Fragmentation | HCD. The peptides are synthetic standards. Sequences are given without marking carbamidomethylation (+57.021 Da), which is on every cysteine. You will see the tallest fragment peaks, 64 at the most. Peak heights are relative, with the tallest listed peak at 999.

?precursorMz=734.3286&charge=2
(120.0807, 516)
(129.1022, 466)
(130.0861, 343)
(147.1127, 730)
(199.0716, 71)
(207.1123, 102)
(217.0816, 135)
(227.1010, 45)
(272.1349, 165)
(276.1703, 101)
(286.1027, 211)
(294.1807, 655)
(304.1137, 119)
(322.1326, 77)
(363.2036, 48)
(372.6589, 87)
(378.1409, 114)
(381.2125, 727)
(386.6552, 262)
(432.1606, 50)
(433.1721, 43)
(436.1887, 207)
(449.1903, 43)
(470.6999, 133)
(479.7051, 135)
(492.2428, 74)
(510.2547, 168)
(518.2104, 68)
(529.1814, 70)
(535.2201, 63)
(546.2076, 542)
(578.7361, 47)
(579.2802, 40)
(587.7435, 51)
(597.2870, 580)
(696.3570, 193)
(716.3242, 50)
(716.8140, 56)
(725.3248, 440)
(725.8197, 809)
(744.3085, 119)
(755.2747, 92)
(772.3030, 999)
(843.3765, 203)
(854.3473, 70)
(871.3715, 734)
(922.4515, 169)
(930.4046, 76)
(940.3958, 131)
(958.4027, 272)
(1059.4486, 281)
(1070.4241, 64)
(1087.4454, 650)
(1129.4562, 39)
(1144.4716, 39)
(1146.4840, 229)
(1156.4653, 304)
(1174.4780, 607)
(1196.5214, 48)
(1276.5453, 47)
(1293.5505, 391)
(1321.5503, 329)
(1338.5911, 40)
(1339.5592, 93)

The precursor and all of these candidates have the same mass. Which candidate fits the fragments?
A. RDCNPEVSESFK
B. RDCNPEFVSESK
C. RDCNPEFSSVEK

The answer is RDCNPEVSESFK, option A.

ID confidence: 99%
Ions assigned:
120.0807,immonium F
129.1022,y1-H2O
130.0861,y1-NH3
147.1127,y1
199.0716,int. SE-H2O
217.0816,int. SE
227.1010,int. PE
272.1349,b2
276.1703,y2-H2O
286.1027,int. SES-H2O
294.1807,y2
304.1137,int. SES
363.2036,y3-H2O
378.1409,b6-NH3²⁺
381.2125,y3
386.6552,b6²⁺
432.1606,b3
436.1887,b7²⁺
470.6999,b8-H2O²⁺
479.7051,b8²⁺
492.2428,y4-H2O
510.2547,y4
518.2104,a4
529.1814,b4-NH3
535.2201,b9-H2O²⁺
546.2076,b4
578.7361,b10-H2O²⁺
579.2802,y5-H2O
587.7435,b10²⁺
597.2870,y5
696.3570,y6
725.3248,prec-H2O²⁺
725.8197,prec-NH3²⁺
744.3085,a6
755.2747,b6-NH3
772.3030,b6
843.3765,a7
854.3473,b7-NH3
871.3715,b7
922.4515,y8
930.4046,a8
940.3958,b8-H2O
958.4027,b8
1059.4486,a9
1070.4241,b9-NH3
1087.4454,b9
1146.4840,a10
1156.4653,b10-H2O
1174.4780,b10
1196.5214,y10
1293.5505,y11-H2O
1321.5503,b11